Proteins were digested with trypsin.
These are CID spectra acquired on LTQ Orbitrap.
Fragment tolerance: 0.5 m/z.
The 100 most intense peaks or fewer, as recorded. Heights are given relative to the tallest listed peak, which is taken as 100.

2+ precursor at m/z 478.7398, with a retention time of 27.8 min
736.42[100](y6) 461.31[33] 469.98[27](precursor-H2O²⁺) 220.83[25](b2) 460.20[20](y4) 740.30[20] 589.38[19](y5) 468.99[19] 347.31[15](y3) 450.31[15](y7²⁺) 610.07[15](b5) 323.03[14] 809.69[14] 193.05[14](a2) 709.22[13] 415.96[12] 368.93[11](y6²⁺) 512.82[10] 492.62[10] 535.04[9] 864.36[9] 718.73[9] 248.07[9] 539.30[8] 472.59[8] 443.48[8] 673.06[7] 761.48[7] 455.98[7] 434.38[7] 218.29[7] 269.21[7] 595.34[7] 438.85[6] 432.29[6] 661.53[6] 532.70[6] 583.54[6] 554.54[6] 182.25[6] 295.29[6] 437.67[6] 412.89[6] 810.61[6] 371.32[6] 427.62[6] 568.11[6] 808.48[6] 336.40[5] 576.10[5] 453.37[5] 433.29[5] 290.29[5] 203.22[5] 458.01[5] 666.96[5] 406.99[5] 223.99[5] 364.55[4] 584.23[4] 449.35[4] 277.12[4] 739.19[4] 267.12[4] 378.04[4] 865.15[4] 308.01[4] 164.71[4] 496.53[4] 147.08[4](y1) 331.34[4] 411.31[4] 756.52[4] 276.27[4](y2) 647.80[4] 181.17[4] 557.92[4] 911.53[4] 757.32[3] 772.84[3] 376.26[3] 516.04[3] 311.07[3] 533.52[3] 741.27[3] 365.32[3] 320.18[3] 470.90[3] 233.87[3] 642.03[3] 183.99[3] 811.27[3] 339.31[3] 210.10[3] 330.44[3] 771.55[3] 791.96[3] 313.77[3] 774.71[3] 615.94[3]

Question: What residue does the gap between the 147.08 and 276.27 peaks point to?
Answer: The residue matching the gap of 129.19 is glutamate (E), residue mass 129.04.

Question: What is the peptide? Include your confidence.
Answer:
* GYFEIAEK [0.99]

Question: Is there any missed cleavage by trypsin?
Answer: No missed cleavages.

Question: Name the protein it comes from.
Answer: Small ribosomal subunit protein uS4 (rpsD, A0A1F2PLW5, Acetobacterium wieringae), residues 77 to 84.